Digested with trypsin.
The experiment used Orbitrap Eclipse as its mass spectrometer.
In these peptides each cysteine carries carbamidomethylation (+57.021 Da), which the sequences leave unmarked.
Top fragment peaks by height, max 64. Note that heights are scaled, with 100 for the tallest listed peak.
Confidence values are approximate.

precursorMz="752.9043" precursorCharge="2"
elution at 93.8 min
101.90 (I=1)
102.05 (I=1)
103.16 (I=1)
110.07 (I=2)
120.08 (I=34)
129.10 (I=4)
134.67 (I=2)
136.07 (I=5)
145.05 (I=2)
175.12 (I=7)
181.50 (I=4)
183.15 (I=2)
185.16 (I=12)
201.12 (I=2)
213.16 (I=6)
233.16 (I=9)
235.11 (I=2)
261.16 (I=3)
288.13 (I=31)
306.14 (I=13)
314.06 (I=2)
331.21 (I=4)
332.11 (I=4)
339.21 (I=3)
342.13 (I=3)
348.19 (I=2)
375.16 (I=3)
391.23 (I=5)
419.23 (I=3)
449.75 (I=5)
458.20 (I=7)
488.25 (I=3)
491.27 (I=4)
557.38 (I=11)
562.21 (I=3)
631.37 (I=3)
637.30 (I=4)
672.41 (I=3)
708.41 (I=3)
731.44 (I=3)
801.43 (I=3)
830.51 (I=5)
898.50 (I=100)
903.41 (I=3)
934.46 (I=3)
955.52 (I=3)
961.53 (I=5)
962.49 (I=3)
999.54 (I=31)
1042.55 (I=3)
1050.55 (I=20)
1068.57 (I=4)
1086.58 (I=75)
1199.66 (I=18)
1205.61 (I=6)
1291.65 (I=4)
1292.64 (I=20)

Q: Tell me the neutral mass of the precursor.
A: 1503.794 Da [(m/z − 1.00728) × 2].

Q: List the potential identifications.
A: ASFLSTPEDLLGVR (prob. 99%)

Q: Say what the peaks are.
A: 102.05: imm. E, 120.08: imm. F, 175.12: y1, 201.12: internal LS, 233.16: internal FL-CO, 235.11: internal SF, 261.16: internal FL, 288.13: b3-H2O, 306.14: b3, 331.21: y3, 342.13: internal PED, 348.19: internal SFL, 391.23: a4, 419.23: b4, 449.75: y8(2+), 488.25: b5-H2O, 491.27: y9-H2O(2+), 557.38: y5, 672.41: y6, 898.50: y8, 999.54: y9, 1068.57: y10-H2O, 1086.58: y10, 1199.66: y11

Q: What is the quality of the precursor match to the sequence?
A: That is an error of +0.5 ppm, since the calculated m/z is 752.9039.

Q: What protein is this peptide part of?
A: Transmembrane protein (TGRH88_034170, A0A7J6K858), residues 710 to 723.

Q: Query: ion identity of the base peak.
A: Peak m/z 898.50 -> y8: the last 8 residues (PEDLLGVR), charge 1+.

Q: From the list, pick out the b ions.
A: b3 and b4.